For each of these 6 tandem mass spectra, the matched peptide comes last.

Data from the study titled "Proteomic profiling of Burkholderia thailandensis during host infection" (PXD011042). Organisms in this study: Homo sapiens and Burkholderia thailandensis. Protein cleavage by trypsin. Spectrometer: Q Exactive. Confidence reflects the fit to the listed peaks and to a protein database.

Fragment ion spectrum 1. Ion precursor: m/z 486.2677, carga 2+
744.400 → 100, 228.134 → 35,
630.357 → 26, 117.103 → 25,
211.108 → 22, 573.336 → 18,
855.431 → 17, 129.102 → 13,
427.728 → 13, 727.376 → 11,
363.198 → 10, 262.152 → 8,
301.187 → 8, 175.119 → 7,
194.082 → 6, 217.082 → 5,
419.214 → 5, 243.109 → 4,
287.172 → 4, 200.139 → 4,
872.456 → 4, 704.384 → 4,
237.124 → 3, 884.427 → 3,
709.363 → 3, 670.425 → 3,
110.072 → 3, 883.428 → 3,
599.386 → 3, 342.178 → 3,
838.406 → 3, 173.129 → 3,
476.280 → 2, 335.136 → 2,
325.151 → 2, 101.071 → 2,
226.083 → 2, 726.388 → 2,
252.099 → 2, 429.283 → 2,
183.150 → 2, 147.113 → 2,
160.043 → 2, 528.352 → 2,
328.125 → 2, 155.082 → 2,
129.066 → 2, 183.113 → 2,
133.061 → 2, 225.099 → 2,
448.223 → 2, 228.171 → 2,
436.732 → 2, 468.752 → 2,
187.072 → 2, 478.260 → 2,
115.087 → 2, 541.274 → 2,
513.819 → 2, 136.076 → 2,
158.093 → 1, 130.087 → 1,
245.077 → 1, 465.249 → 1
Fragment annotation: [(175.119, "y1"), (262.152, "y2"), (363.198, "y3"), (476.280, "y4"), (573.336, "y5"), (287.172, "y5++"), (630.357, "y6"), (744.400, "y7"), (872.456, "y8"), (436.732, "y8++"), (228.134, "b2"), (342.178, "b3"), (158.093, "y1-NH3"), (726.388, "y7-H2O"), (727.376, "y7-NH3"), (855.431, "y8-NH3"), (427.728, "y8-H2O++"), (211.108, "b2-NH3"), (325.151, "b3-NH3"), (200.139, "a2"), (155.082, "internal GP"), (243.109, "internal QN"), (101.071, "immonium Q")]
Plausible peptides:
- VQNGPLTSR	99%
Calculated monoisotopic mass: 970.5196 Da
Bonds covered: 8 of 8
Species: Burkholderia thailandensis

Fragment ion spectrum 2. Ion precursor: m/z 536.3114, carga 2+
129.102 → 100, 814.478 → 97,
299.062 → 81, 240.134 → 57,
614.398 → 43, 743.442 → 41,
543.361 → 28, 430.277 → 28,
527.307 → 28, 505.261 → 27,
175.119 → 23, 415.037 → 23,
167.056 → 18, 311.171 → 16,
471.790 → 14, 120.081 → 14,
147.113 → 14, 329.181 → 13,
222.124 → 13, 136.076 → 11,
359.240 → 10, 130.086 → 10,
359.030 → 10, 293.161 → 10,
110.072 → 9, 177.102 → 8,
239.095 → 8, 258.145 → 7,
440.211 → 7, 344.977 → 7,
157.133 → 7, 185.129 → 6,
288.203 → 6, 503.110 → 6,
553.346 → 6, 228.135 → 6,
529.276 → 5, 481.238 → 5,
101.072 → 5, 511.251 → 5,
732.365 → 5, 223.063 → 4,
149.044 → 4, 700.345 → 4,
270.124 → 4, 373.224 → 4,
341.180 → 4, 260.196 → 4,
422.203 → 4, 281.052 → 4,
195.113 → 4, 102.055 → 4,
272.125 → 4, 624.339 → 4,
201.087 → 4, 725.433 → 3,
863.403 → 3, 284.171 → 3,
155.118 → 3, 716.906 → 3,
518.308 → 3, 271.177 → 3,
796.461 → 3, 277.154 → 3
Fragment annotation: [(175.119, "y1"), (288.203, "y2"), (359.240, "y3"), (430.277, "y4"), (543.361, "y5"), (614.398, "y6"), (743.442, "y7"), (814.478, "y8"), (471.790, "y9++"), (258.145, "b2"), (329.181, "b3"), (271.177, "y2-NH3"), (725.433, "y7-H2O"), (796.461, "y8-H2O"), (240.134, "b2-H2O"), (311.171, "b3-H2O"), (440.211, "b4-H2O"), (511.251, "b5-H2O"), (624.339, "b6-H2O"), (102.055, "a1"), (527.307, "parent-H2O++"), (157.133, "internal AL-CO"), (185.129, "internal AL"), (201.087, "internal AE"), (272.125, "internal AEA")]
Plausible peptides:
- EKAEALAAIR	99%
Calculated monoisotopic mass: 1070.6084 Da
Bonds covered: 9 of 9
Species: Burkholderia thailandensis

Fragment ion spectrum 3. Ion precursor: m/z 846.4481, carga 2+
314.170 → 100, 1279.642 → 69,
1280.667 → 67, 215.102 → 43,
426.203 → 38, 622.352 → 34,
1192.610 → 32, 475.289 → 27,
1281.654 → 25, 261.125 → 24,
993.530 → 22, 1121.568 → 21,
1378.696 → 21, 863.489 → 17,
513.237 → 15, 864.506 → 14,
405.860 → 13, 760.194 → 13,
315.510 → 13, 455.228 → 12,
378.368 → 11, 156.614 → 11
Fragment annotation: [(475.289, "y5"), (622.352, "y6"), (863.489, "y8"), (1121.568, "y10"), (1192.610, "y11"), (1279.642, "y12"), (1378.696, "y13"), (215.102, "b2"), (314.170, "b3")]
Plausible peptides:
- VDVVSAEEQIFSGLAK	99%
Calculated monoisotopic mass: 1690.8778 Da
Bonds covered: 8 of 15
Species: Burkholderia thailandensis

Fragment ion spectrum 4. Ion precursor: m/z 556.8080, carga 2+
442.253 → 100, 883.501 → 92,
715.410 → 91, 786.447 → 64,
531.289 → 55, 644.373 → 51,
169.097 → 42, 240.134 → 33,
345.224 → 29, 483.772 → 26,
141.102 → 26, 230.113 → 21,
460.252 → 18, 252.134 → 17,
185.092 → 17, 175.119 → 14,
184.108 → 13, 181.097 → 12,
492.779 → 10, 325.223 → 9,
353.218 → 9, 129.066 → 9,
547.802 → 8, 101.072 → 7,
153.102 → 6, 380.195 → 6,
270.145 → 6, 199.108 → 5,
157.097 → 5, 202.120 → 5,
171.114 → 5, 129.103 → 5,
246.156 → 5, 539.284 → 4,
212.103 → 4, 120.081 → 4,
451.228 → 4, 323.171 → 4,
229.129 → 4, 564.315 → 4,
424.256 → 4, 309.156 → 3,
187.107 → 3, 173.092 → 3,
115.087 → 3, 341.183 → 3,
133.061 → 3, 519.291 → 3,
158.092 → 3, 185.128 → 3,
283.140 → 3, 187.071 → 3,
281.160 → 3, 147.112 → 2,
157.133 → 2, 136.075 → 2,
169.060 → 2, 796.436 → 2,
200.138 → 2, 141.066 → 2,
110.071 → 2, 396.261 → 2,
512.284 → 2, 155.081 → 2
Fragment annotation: [(175.119, "y1"), (246.156, "y2"), (345.224, "y3"), (460.252, "y4"), (531.289, "y5"), (644.373, "y6"), (715.410, "y7"), (786.447, "y8"), (883.501, "y9"), (442.253, "y9++"), (492.779, "y10++"), (129.066, "b2"), (230.113, "b3"), (158.092, "y1-NH3"), (229.129, "y2-NH3"), (483.772, "y10-H2O++"), (519.291, "y11-H2O++"), (212.103, "b3-H2O"), (309.156, "b4-H2O"), (380.195, "b5-H2O"), (451.228, "b6-H2O"), (564.315, "b7-H2O"), (101.072, "a2"), (202.120, "a3"), (547.802, "parent-H2O++"), (141.102, "internal PA-CO"), (155.081, "internal AT-H2O"), (157.133, "internal AL-CO"), (169.097, "internal PA"), (171.114, "internal VA"), (173.092, "internal AT"), (181.097, "internal TP-H2O"), (185.128, "internal AL"), (187.071, "internal AD"), (199.108, "internal TP"), (240.134, "internal PAA"), (252.134, "internal ATP-H2O"), (270.145, "internal ATP"), (341.183, "internal ATPA"), (353.218, "internal PAAL"), (424.256, "internal PAALA"), (539.284, "internal PAALAD")]
Plausible peptides:
- GATPAALADVAR	99%
Calculated monoisotopic mass: 1111.5986 Da
Bonds covered: 10 of 11
Species: Burkholderia thailandensis

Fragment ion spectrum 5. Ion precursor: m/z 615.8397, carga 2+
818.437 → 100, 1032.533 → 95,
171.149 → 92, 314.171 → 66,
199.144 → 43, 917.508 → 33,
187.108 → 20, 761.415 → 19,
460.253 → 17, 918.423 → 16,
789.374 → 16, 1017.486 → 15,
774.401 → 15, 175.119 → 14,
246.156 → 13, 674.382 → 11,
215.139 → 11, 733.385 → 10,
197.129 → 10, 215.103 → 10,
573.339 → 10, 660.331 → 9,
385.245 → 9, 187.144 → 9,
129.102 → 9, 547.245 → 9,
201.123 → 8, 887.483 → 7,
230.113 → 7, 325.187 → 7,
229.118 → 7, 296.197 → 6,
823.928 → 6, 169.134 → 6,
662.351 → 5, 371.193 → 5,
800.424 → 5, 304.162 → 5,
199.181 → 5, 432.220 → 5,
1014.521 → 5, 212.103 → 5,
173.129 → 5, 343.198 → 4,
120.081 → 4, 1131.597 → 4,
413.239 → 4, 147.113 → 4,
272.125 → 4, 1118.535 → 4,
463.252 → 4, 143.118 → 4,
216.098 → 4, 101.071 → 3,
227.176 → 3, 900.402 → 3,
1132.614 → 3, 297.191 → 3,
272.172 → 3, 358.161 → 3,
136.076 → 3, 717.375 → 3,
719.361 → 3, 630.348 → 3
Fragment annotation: [(175.119, "y1"), (304.162, "y2"), (460.253, "y4"), (573.339, "y5"), (674.382, "y6"), (761.415, "y7"), (818.437, "y8"), (917.508, "y9"), (1032.533, "y10"), (1131.597, "y11"), (199.144, "b2"), (314.171, "b3"), (413.239, "b4"), (800.424, "y8-H2O"), (1014.521, "y10-H2O"), (171.149, "a2"), (385.245, "a4"), (187.108, "internal VD-CO"), (187.144, "internal TL-CO"), (197.129, "internal TL-H2O"), (201.123, "internal VE-CO"), (215.103, "internal VD"), (215.139, "internal TL"), (229.118, "internal VE"), (272.125, "internal DVG"), (371.193, "internal VDVG")]
Plausible peptides:
- VVDVGSTLGVER	99%
Calculated monoisotopic mass: 1229.6616 Da
Bonds covered: 10 of 11
Species: Burkholderia thailandensis

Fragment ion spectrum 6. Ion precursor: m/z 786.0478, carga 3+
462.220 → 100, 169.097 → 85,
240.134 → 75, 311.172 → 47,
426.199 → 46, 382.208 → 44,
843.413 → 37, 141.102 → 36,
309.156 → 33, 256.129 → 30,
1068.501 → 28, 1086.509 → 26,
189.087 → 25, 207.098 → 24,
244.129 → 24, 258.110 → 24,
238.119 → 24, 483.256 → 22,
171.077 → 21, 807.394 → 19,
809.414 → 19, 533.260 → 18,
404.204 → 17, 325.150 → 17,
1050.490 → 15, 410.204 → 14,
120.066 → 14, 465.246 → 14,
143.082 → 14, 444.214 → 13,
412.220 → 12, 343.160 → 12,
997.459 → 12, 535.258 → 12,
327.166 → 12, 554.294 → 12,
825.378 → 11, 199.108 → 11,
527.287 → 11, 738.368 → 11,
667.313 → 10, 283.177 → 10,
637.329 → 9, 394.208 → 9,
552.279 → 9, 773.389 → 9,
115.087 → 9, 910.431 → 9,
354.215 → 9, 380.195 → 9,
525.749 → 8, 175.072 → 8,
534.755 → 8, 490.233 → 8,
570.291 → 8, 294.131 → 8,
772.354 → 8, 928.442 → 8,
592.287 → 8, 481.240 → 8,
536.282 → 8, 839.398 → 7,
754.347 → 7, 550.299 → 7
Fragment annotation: [(120.066, "y1"), (207.098, "y2"), (294.131, "y3"), (462.220, "y5"), (533.260, "y6"), (843.413, "y10"), (143.082, "b2"), (244.129, "b3"), (412.220, "b5"), (483.256, "b6"), (554.294, "b7"), (928.442, "b11"), (1086.509, "b13"), (189.087, "y2-H2O"), (444.214, "y5-H2O"), (394.208, "b5-H2O"), (465.246, "b6-H2O"), (536.282, "b7-H2O"), (839.398, "b10-H2O"), (910.431, "b11-H2O"), (997.459, "b12-H2O"), (1068.501, "b13-H2O"), (115.087, "a2"), (238.119, "internal SAP-H2O"), (240.134, "internal PAA"), (256.129, "internal SAP"), (258.110, "internal AAD"), (311.172, "internal PAAA"), (327.166, "internal ASAP"), (343.160, "internal PASS"), (382.208, "internal PAAAA"), (426.199, "internal PAAAD")]
Plausible peptides:
- AATPAAADSTASAPAASTPAAAAPASST	90%
Calculated monoisotopic mass: 2355.1190 Da
Bonds covered: 13 of 27
Species: Burkholderia thailandensis